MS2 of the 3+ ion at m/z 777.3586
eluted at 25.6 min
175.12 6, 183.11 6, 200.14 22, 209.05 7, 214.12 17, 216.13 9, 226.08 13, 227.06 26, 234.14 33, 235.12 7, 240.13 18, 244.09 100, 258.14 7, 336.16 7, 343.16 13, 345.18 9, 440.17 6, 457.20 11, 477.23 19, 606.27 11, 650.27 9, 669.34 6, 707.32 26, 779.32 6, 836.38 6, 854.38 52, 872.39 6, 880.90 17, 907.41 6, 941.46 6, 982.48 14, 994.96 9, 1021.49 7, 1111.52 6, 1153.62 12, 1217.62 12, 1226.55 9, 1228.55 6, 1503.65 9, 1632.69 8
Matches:
* DQVNIKENYDEKFTENESK [0.99]
Molecular formula: C99H152N26O39
Calculated mass: 2329.0710 Da
Precursor mass error: -7.3 ppm
Share of listed intensity explained: 78%
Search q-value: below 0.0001
Source protein: alpha-L-fucosidase (Fjoh_2040, A5FIA5)
Residues: 246-264
Species: Flavobacterium johnsoniae
Order not shown by the fragments: D1-Q2, N16-E17, S18-K19
Fragment ions: 244.09 = b2; 854.38 = y7; 234.14 = y2; 227.06 = b2-NH3; 707.32 = y6; 477.23 = y4; 240.13 = int(KE-H2O); 880.90 = y14²⁺; 214.12 = int(VN); 982.48 = y8; 343.16 = b3; 226.08 = b2-H2O; 606.27 = y5; 457.20 = b4; 216.13 = y2-H2O; 345.18 = y3-H2O; 1503.65 = y12; 1226.55 = y10; 1632.69 = y13; 258.14 = int(KE); 440.17 = b4-NH3; 872.39 = y14-NH3²⁺; 1111.52 = y9; 836.38 = y7-H2O; 941.46 = b8

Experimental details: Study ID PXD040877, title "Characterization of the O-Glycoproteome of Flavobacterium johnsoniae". Species of origin: Flavobacterium johnsoniae UW101. Recorded for this sample: strain: UW101; material: soluble fraction; extract: SDS-PAGE gel bands, trypsin digest. Proteolytic enzyme: trypsin. The spectra were recorded on Orbitrap Fusion Lumos.